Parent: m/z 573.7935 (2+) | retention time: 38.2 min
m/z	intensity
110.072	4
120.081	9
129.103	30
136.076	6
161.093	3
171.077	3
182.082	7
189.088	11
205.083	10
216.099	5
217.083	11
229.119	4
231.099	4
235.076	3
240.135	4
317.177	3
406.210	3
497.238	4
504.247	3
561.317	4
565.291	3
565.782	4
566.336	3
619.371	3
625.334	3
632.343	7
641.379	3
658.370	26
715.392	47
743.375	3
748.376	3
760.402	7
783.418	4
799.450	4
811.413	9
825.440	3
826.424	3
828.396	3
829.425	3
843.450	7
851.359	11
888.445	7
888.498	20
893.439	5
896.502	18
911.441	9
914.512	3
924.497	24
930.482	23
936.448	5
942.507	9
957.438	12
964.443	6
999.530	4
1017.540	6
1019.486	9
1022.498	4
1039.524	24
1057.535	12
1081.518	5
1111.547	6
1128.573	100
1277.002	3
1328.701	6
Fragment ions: 205.083 = y2; 504.247 = y4; 632.343 = y5; 760.402 = y6; 888.498 = y7; 1017.540 = y8; 829.425 = b6; 942.507 = b7; 1057.535 = b8; 743.375 = y6-NH3; 999.530 = y8-H2O; 497.238 = b4-H2O; 625.334 = b5-H2O; 811.413 = b6-H2O; 406.210 = b6-H2O++; 924.497 = b7-H2O; 1039.524 = b8-H2O; 231.099 = a2; 914.512 = a7
Plausible peptides:
1. EEKQKWLDA, 99%
Modified residues: none; Elemental formula: C51H79N13O17; Calculated mass: 1145.5717 Da; Error: +0.7 ppm; Species: Homo sapiens

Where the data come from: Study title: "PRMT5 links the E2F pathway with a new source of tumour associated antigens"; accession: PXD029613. Source organism: Homo sapiens. Sample details: strain: HCT116; material: colon cancer cells. No protease was added before measurement. Tandem mass spectra were obtained on Orbitrap Fusion Lumos.